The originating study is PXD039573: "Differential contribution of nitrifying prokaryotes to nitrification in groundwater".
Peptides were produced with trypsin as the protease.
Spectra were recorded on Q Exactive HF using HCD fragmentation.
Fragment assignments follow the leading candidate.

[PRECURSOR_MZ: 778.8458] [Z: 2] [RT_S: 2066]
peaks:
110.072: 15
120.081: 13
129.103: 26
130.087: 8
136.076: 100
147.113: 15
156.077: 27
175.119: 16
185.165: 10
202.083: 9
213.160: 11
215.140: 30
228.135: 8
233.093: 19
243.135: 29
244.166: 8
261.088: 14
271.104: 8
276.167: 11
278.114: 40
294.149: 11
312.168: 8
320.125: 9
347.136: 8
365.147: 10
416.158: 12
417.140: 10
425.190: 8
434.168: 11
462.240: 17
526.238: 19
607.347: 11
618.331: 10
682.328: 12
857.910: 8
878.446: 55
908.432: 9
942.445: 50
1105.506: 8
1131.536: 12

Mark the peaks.
147.11  y1
294.15  y2
425.19  y3
526.24  y4
682.33  y6
942.45  y8
1105.51  y9
278.11  b2
365.15  b3
129.10  y1-18
130.09  y1-17
462.24  y4-64
618.33  y6-64
878.45  y8-64
261.09  b2-17
347.14  b3-18
434.17  b4-18
202.08  NS internal
136.08  immonium Y

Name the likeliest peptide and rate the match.
YNSSYPYGVTMM[+15.9949]K - fairly confident / YNSSYPYGVTM[+15.9949]MK - doubtful
The fragments leave the site open.

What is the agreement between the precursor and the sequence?
m/z (calc) = 778.8416; error = +5.4 ppm.